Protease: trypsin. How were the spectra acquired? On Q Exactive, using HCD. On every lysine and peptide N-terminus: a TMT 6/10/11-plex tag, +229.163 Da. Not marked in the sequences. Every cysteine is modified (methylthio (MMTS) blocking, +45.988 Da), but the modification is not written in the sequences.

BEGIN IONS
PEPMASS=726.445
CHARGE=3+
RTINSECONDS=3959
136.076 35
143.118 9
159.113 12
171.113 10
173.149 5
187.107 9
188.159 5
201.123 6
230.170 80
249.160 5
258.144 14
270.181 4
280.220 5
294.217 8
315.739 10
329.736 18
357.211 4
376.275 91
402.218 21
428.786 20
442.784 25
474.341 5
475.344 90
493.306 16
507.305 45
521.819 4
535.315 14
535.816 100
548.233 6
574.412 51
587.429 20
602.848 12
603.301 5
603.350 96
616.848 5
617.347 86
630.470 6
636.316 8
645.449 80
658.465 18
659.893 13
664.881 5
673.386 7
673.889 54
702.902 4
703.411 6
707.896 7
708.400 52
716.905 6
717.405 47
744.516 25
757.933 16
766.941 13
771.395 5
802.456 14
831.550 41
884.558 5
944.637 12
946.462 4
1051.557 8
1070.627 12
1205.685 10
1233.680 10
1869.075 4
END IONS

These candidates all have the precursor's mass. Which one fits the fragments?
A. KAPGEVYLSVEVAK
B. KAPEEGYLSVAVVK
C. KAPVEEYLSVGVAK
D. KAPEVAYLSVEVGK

B, KAPEEGYLSVAVVK. Matching the b and y ions to the spectrum gives 5 for A, 22 for B, 5 for C and 7 for D.

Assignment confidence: 99%
Explained peaks: y1 at 376.275 | y2 at 475.344 | y3 at 574.412 | y4 at 645.449 | y5 at 744.516 | y6 at 831.550 | y7 at 944.637 | b1 at 587.429 | b1²⁺ at 294.217 | b2 at 658.465 | b2²⁺ at 329.736 | b4 at 884.558 | b4²⁺ at 442.784 | b5²⁺ at 507.305 | b6 at 1070.627 | b6²⁺ at 535.816 | b7 at 1233.680 | b7²⁺ at 617.347 | b8²⁺ at 673.889 | b9²⁺ at 717.405 | b10²⁺ at 766.941 | b11²⁺ at 802.456 | y11-H2O²⁺ at 702.902 | b8-H2O²⁺ at 664.881 | b9-H2O²⁺ at 708.400 | b10-H2O²⁺ at 757.933 | a2 at 630.470 | a7 at 1205.685 | int(VA-CO) at 143.118 | int(SV-CO) at 159.113 | int(VA) at 171.113 | int(SV) at 187.107 | int(LS) at 201.123 | int(SVA) at 258.144 | int(VAV) at 270.181 | int(SVAV) at 357.211 | Y immonium at 136.076 | tag ion at 230.170